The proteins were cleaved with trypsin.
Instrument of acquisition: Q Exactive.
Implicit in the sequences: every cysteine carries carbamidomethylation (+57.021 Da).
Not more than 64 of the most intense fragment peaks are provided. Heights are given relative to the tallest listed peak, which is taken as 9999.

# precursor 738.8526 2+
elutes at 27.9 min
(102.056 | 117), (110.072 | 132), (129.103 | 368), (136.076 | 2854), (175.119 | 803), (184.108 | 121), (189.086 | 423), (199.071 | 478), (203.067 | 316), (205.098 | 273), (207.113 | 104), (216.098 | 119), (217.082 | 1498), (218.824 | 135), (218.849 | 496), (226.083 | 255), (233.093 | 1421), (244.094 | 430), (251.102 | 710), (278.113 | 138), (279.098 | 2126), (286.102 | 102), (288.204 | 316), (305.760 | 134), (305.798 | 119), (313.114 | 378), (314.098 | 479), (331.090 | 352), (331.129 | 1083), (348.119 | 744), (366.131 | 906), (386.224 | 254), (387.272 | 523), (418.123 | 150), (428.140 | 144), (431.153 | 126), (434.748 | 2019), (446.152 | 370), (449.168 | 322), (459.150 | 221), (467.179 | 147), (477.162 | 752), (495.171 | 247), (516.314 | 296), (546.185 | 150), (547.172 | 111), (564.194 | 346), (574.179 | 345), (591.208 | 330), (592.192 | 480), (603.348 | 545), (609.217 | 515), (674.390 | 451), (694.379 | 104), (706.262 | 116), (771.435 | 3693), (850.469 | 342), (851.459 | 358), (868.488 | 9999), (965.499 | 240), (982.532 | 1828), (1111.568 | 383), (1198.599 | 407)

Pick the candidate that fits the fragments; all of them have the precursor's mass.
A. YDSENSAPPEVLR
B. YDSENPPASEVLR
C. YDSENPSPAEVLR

B - YDSENPPASEVLR. The number of matched b and y ions is 13 for A, 18 for B and 16 for C.

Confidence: secure
Peak labels:
m/z 102.056: immonium E
m/z 136.076: immonium Y
m/z 175.119: y(1)
m/z 189.086: int(SE-CO)
m/z 199.071: int(SE-H2O)
m/z 203.067: int(DS)
m/z 216.098: int(EN-CO)
m/z 217.082: int(SE)
m/z 226.083: int(EN-H2O)
m/z 244.094: int(EN)
m/z 251.102: a(2)
m/z 279.098: b(2)
m/z 288.204: y(2)
m/z 348.119: b(3)-H2O
m/z 366.131: b(3)
m/z 386.224: y(7)++
m/z 387.272: y(3)
m/z 434.748: y(8)++
m/z 446.152: int(DSEN)
m/z 467.179: a(4)
m/z 477.162: b(4)-H2O
m/z 495.171: b(4)
m/z 516.314: y(4)
m/z 591.208: b(5)-H2O
m/z 592.192: b(5)-NH3
m/z 603.348: y(5)
m/z 609.217: b(5)
m/z 674.390: y(6)
m/z 706.262: b(6)
m/z 771.435: y(7)
m/z 850.469: y(8)-H2O
m/z 851.459: y(8)-NH3
m/z 868.488: y(8)
m/z 965.499: y(9)-NH3
m/z 982.532: y(9)
m/z 1111.568: y(10)
m/z 1198.599: y(11)